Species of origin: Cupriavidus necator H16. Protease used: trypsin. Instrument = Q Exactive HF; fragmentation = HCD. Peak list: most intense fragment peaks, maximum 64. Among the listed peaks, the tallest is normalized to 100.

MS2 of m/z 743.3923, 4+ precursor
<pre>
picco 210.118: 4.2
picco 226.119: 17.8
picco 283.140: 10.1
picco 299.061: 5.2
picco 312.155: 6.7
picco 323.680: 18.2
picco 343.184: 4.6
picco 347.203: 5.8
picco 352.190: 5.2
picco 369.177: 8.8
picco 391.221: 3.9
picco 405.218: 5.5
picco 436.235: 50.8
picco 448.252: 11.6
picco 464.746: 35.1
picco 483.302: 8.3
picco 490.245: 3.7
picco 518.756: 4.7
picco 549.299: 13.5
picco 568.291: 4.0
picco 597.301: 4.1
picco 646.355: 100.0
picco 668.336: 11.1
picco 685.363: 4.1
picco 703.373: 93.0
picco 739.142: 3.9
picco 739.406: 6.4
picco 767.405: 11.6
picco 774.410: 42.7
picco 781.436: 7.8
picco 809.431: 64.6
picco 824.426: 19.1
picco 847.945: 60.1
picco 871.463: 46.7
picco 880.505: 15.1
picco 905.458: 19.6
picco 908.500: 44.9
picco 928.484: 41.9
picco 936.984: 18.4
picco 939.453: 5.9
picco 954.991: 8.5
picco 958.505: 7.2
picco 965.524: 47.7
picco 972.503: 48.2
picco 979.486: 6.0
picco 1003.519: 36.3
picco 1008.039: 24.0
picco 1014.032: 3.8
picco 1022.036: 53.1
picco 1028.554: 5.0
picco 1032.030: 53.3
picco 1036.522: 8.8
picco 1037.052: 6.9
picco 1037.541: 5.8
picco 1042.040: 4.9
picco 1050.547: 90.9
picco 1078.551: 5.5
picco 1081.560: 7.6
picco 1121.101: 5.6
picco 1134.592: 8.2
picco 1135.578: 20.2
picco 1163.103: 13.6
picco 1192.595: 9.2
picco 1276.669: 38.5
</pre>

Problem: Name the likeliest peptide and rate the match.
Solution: NRVIYYVGPVDPVRDEAVGPAGPTTATR [almost certain, 99%]

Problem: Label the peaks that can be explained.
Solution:
internal-GPA	226.119
internal-GPAG	283.140
internal-PVD	312.155
y(6)^2+	323.680
y(7)-18^2+	343.184
y(3)	347.203
y(7)^2+	352.190
internal-GPVD	369.177
b(6)^2+	405.218
y(9)^2+	436.235
y(4)	448.252
y(10)^2+	464.746
b(4)	483.302
y(5)	549.299
internal-PVRDE	597.301
internal-PVRDEA	668.336
y(7)-18	685.363
y(7)	703.373
parent-17^4+	739.142
y(8)	774.410
a(6)	781.436
b(6)	809.431
y(17)^2+	847.945
y(9)	871.463
a(7)	880.505
y(18)^2+	905.458
b(7)	908.500
y(10)	928.484
b(16)^2+	936.984
y(19)^2+	954.991
b(8)	965.524
b(17)^2+	972.503
y(20)^2+	1003.519
b(18)^2+	1022.036
y(21)^2+	1032.030
b(19)-17^2+	1042.040
b(19)^2+	1050.547
y(22)^2+	1081.560
b(21)^2+	1134.592
b(22)^2+	1163.103
b(11)	1276.669